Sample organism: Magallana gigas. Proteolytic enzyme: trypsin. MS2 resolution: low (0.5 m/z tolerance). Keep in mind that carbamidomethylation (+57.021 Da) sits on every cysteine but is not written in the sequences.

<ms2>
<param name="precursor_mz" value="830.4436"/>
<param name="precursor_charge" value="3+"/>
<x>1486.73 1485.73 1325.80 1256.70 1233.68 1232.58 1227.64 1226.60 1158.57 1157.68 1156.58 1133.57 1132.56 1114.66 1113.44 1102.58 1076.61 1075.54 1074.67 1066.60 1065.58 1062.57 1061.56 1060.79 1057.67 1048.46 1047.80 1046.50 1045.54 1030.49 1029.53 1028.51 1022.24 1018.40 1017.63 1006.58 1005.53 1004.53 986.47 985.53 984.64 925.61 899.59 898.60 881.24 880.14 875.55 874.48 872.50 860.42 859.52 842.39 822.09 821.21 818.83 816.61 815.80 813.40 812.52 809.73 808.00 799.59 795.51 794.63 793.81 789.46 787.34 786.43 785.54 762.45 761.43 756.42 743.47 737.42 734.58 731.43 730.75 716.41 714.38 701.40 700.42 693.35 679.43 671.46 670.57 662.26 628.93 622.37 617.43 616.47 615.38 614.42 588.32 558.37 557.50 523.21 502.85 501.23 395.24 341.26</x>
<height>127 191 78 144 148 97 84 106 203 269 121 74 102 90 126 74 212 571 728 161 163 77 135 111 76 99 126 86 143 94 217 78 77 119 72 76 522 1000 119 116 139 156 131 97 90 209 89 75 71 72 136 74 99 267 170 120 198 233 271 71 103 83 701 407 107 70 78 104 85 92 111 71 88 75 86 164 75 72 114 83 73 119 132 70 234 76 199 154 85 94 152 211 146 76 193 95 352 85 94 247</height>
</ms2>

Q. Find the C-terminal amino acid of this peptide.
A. Arginine, R.

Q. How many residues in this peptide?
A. It has 23 residues.

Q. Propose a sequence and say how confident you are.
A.
1. ALDFGNLQGLQVTQPITAVQGYR [99%]

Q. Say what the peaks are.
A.
395.24,y3
502.85,y9++
523.21,y4
622.37,y5
628.93,b12++
670.57,b13-H2O++
679.43,b13++
693.35,y6
714.38,b7-NH3
731.43,b7
734.58,b14-H2O++
743.47,b14++
794.63,y7
842.39,b8-NH3
859.52,b8
860.42,b8 iso1
880.14,y16++
1004.53,y9
1005.53,y9 iso1
1022.24,y19++
1029.53,b10
1030.49,b10 iso1
1048.46,b20++
1132.56,y10
1133.57,y10 iso1
1157.68,b11
1158.57,b11 iso1
1233.68,y11
1256.70,b12
1485.73,b14
1486.73,b14 iso1

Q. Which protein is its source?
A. Small ribosomal subunit protein eS17 (CGI_10005808, K1QGB4), residues 113 to 135; the same sequence is also encoded elsewhere (other genes: 7).